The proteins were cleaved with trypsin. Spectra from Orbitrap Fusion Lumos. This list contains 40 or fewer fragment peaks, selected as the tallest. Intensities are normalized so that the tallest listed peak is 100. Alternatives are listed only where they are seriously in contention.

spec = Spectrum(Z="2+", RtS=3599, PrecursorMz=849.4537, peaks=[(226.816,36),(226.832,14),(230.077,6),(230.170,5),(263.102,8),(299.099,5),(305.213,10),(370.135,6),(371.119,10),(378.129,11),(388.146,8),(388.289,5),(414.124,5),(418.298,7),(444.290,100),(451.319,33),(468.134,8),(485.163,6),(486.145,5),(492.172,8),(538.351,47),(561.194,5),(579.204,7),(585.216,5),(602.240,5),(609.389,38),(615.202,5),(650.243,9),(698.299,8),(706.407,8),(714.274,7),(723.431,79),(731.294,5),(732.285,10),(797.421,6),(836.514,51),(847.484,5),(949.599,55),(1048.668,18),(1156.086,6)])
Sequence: FDDNSAVLINASK[+304.2071] (confidence 99%)
Mods: a TMTpro tag on K13
Calculated mass: 1696.8957 Da
Precursor mass error: -1.7 ppm
Share of listed intensity explained: 62%
Backbone bonds with an ion: 11 of 12
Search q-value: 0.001
Source protein: Large ribosomal subunit protein uL14 (rplN, Q6MJ24)
Organism: Bdellovibrio bacteriovorus
Precursor neutral mass: 1696.893 Da
Residues whose order the peaks leave open: F1-D2
Labelled peaks:
mz,ion
230.077,internal DN
263.102,b2
305.213,tag ion
378.129,b3
388.146,internal DNSA
451.319,y1
492.172,b4
538.351,y2
561.194,b5-H2O
579.204,b5
609.389,y3
650.243,b6
706.407,y4-NH3
723.431,y4
731.294,b7-H2O
732.285,b7-NH3
836.514,y5
949.599,y6
1048.668,y7